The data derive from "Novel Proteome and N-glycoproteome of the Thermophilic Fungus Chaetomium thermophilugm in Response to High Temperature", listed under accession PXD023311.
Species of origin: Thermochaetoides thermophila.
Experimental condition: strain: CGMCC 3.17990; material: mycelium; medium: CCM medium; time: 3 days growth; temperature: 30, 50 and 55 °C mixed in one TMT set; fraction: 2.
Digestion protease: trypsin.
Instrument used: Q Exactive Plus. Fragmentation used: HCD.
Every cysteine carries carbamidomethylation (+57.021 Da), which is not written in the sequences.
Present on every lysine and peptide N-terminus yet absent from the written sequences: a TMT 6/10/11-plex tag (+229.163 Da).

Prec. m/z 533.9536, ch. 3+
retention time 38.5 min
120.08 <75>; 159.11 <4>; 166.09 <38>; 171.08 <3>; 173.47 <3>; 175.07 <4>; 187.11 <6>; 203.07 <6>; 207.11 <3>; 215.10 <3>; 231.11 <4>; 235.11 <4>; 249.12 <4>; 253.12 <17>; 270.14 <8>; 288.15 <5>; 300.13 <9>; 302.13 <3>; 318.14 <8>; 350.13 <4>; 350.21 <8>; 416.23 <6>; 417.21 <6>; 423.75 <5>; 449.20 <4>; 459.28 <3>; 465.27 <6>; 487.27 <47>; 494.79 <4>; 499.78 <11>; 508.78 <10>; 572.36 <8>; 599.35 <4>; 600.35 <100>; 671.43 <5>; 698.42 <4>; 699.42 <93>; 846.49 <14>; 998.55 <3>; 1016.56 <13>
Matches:
1. DAALVFTSVVDSF: very strong, 99%
Modifications: only the fixed ones
Mass error: -0.3 ppm
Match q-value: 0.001
From protein: Glucoamylase (CTHT_0002240, G0RZA2)
Peptide ends: one end was not made by the enzyme
Order taken from the database: D1-A2, T7-D11
Annotated peaks:
mz,ion
600.35,b4
699.42,b5
120.08,F immonium
487.27,b3
166.09,y1
253.12,y2
846.49,b6
1016.56,b8-H2O
270.14,internal TSV-H2O
572.36,a4
203.07,internal DS
416.23,b2
187.11,internal SV
288.15,internal TSV
671.43,a5
350.13,y3-H2O
159.11,internal SV-CO
235.11,y2-H2O
231.11,internal FT-H2O
249.12,internal FT
449.20,y4-H2O
175.07,internal DS-CO
302.13,internal VDS
215.10,internal VD
459.28,a3